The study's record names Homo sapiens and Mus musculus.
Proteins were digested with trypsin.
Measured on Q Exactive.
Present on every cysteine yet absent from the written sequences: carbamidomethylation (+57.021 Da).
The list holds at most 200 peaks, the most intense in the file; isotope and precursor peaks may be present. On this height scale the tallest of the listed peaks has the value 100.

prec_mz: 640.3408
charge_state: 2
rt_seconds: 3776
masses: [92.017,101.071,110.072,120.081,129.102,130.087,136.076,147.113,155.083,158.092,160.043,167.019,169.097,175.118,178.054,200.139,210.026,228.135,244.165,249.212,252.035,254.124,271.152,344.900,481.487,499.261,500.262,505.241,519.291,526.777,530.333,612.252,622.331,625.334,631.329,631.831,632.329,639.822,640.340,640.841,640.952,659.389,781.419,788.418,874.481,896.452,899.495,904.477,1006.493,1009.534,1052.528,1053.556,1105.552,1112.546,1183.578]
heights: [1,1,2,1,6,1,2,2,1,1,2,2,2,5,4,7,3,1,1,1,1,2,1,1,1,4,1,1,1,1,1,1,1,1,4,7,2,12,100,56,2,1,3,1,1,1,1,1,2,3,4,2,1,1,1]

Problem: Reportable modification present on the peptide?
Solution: No, there is none to report.

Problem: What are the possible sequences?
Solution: NRIDYVSSAVR
Chance of being right: 99%

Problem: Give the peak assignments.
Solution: {"136.076": "imm. Y", "158.092": "y1-NH3", "175.118": "y1", "254.124": "b2-NH3", "271.152": "b2", "499.261": "b4", "500.262": "b4 M+1", "519.291": "y5", "631.329": "parent-H2O^2", "631.831": "parent-NH3^2", "632.329": "parent-NH3^2 M+1", "640.340": "parent^2", "640.841": "parent^2 M+1", "781.419": "y7", "896.452": "y8", "1006.493": "b9", "1009.534": "y9", "1105.552": "b10"}